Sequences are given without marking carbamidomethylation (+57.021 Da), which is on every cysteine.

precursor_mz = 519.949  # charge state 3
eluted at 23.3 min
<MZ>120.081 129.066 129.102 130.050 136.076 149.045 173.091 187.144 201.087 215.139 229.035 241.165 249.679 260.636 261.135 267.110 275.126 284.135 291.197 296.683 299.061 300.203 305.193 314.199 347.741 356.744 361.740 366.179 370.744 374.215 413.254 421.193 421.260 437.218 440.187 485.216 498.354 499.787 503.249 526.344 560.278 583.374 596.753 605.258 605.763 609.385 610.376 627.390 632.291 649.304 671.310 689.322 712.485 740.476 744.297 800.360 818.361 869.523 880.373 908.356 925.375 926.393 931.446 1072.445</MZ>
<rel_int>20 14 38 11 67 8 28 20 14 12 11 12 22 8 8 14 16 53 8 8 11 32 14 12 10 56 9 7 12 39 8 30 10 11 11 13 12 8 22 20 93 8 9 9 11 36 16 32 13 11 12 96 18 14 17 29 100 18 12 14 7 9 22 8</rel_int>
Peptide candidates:
* KRQITIEEGEQRA (prob. 0.99)
PTMs: none
Molecular formula: C64H112N22O23
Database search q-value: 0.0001
Source protein: Ras-related protein Rab-6B (RAB6B, Q9NRW1)
Protein positions: 133-145
Order taken from the database: K1-Q3, Q11-A13
Peak annotations:
187.14  int(IT-CO)
215.14  int(IT)
305.19  b(5)-H2O^2+
314.20  b(5)^2+
361.74  b(6)-H2O^2+
370.74  b(6)^2+
374.22  y(3)
413.25  b(3)
498.35  a(4)
499.79  b(8)^2+
503.25  y(4)
526.34  b(4)
560.28  y(5)
609.39  b(5)-H2O
610.38  b(5)-NH3
627.39  b(5)
671.31  y(6)-H2O
689.32  y(6)
712.49  a(6)
740.48  b(6)
800.36  y(7)-H2O
818.36  y(7)
869.52  b(7)
931.45  y(8)

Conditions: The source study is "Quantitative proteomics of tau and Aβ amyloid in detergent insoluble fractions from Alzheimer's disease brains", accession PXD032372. The sample was obtained from Homo sapiens. The sample: material: frontal cortex; clinical group: Alzheimer's disease. Peptides were produced with Lys-N as the protease. These are HCD spectra acquired on Orbitrap Eclipse.